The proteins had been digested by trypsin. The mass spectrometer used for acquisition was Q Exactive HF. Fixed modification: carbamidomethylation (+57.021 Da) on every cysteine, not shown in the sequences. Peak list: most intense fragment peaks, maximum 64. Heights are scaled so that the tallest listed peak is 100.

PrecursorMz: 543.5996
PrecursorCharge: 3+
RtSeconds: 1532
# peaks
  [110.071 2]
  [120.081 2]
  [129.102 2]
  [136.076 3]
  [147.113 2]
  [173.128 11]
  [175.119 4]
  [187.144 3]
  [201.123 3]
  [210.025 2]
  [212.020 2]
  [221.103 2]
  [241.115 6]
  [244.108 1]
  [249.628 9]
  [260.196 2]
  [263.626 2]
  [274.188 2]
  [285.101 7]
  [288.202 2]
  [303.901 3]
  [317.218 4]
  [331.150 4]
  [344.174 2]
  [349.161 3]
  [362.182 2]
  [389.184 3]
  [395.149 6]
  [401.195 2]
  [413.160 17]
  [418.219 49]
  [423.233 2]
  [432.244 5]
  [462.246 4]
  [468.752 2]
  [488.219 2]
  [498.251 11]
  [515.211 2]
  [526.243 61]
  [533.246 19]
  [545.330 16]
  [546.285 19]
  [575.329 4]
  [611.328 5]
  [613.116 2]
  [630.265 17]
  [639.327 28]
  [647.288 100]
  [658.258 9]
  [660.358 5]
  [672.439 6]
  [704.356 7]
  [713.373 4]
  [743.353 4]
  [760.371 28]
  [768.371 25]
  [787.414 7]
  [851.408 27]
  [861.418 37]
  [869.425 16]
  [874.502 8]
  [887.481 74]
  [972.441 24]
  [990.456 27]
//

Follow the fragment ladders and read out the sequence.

Precursor: m/z 543.5996; charge: 3+; neutral mass: 1627.777 Da.

y ladder (C-terminus first), start = water + proton (19.018):
y1 175.119: +156.101 = R
y3 418.219: +243.100 = perhaps D + Q, or E + N, or G + W (order unknown)
y4 533.246: +115.027 = D
y5 647.288: +114.042 = N
y6 760.371: +113.083 = L/I
y7 861.418: +101.047 = T
y8 990.456: +129.038 = E
The whole peptide (MH+) lies 638.33 above the last y ion, matching residues left unassigned

b ladder as read from the N-terminus, with a proton (1.007) as the base:
b2 285.101: +284.094 = perhaps H + M(+15.99) (order unknown)
b3 413.160: +128.059 = Q
b4 526.243: +113.083 = L/I
b5 639.327: +113.084 = L/I
b6 768.371: +129.044 = E
b7 869.425: +101.054 = T

Partial sequence: <284.094>QLLETLND<243.100>R. L is written for L/I.

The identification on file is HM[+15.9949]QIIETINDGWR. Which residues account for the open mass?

- HM[+15.9949]: calculated 284.094, observed 284.094
- GW: calculated 243.101, observed 243.100
Whole peptide: calculated 1627.778 Da, measured 1627.777.

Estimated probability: 99%
Peaks accounted for:
110.071	imm H
175.119	y1
221.103	b2-CH4SO
244.108	int(GW)
263.626	b4(2+)
285.101	b2
344.174	y2-NH3
349.161	b3-CH4SO
389.184	int(M[+15.9949]QI)
395.149	b3-H2O
401.195	y3-NH3
413.160	b3
418.219	y3
462.246	b4-CH4SO
498.251	a4
526.243	b4
533.246	y4
575.329	b5-CH4SO
611.328	a5
630.265	y5-NH3
639.327	b5
647.288	y5
743.353	y6-NH3
760.371	y6
768.371	b6
851.408	b7-H2O
861.418	y7
869.425	b7
990.456	y8